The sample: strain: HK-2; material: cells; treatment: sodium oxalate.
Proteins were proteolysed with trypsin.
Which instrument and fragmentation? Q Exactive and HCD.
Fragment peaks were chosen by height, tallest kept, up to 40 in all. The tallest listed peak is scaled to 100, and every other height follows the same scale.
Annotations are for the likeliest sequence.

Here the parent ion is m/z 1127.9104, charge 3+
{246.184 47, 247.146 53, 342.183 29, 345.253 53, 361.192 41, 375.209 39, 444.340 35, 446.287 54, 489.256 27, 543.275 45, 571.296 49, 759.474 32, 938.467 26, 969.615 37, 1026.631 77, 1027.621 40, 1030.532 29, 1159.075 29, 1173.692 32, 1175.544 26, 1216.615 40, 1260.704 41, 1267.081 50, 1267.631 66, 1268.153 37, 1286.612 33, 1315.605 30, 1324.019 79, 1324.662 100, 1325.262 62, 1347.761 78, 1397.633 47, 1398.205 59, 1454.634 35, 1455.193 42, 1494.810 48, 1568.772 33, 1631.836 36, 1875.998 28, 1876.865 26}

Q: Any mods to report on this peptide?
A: No.

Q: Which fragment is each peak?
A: 246.184 y2 +VK; 345.253 y3 +V; 759.474 y7; 969.615 y9 +PI; 1026.631 y10 +G; 1173.692 y11 +F; 1260.704 y12 +S; 1347.761 y13 +S; 1494.810 y14 +F; 1875.998 y17 +EDH; 938.467 y17++; 1030.532 y19++ +AL; 1159.075 y21++ +EQ; 1216.615 y22++ +D; 247.146 b2 +FV; 361.192 b4 +GG; 1568.772 b29++; 571.296 b6-NH3; 342.183 int. GGLN; 375.209 int. LNF

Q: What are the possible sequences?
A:
- FVGGLNFNTDEQALEDHFSSFGPISEVVVVK, 99%

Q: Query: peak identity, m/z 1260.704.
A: m/z 1260.704 represents y12, namely the last 12 residues (SFGPISEVVVVK), charge 1+.